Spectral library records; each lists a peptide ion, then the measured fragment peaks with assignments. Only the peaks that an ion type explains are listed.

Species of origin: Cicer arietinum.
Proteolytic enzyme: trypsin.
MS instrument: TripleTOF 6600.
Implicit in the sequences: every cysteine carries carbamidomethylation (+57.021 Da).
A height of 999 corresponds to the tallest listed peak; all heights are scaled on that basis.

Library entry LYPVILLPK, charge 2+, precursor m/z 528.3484
129.10;10 (y1-H2O)
136.08;218 (immonium Y)
147.11;14 (y1)
169.13;112 (PV-CO internal)
197.13;100 (PV internal)
226.16;24 (y2-H2O)
227.18;18 (IL internal)
244.17;127 (y2)
249.16;321 (a2)
277.16;84 (b2)
310.21;120 (PVI internal)
326.24;16 (VIL internal)
340.26;10 (ILL internal)
357.25;48 (y3)
423.30;197 (PVIL internal)
470.33;50 (y4)
471.80;19 (y8²⁺)
536.38;136 (PVILL internal)
583.42;190 (y5)
633.43;11 (PVILLP internal)
682.49;96 (y6)
779.54;999 (y7)
942.60;11 (y8)
Probability correct: 99%

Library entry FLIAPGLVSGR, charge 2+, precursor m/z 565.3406
120.08;158 (immonium F)
155.08;34 (PG internal)
157.13;14 (IA-CO internal)
175.12;17 (y1)
185.13;29 (IA internal)
227.18;27 (LI internal)
233.17;335 (a2)
261.16;379 (b2)
268.17;30 (PGL internal)
298.21;27 (LIA internal)
319.17;30 (y3)
339.20;11 (IAPG internal)
367.23;26 (PGLV internal)
374.24;171 (b3)
417.29;32 (a4)
418.24;43 (y4)
445.28;77 (b4)
531.33;23 (y5)
588.35;103 (y6)
667.39;12 (y7-H2O)
668.37;33 (y7-NH3)
685.40;999 (y7)
738.43;15 (y8-H2O)
739.41;18 (y8-NH3)
756.43;450 (y8)
851.51;11 (y9-H2O)
869.52;396 (y9)
982.60;20 (y10)
Probability correct: 99%

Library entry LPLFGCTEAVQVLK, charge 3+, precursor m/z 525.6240
102.06;175 (immonium E)
120.08;350 (immonium F)
147.11;175 (y1)
260.19;175 (y2)
324.23;175 (b3)
359.27;175 (y3)
470.29;382 (y4-NH3)
487.32;262 (y4)
586.39;800 (y5)
657.43;999 (y6)
688.36;175 (b6)
768.45;350 (y7-H2O)
771.39;175 (b7-H2O)
786.46;455 (y7)
789.38;262 (b7)
887.52;350 (y8)
918.45;181 (b8)
1233.61;78 (y11-H2O)
Probability correct: 99%

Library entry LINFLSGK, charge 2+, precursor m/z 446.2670
120.08;29 (immonium F)
199.18;629 (a2)
204.13;102 (y2)
227.18;218 (b2)
262.12;102 (NF internal)
291.17;73 (y3)
375.20;116 (INF internal)
404.25;131 (y4)
437.75;29 (prec-NH3²⁺)
551.31;145 (y5)
647.34;29 (y6-H2O)
648.34;73 (y6-NH3)
665.36;999 (y6)
778.44;320 (y7)
Probability correct: 99%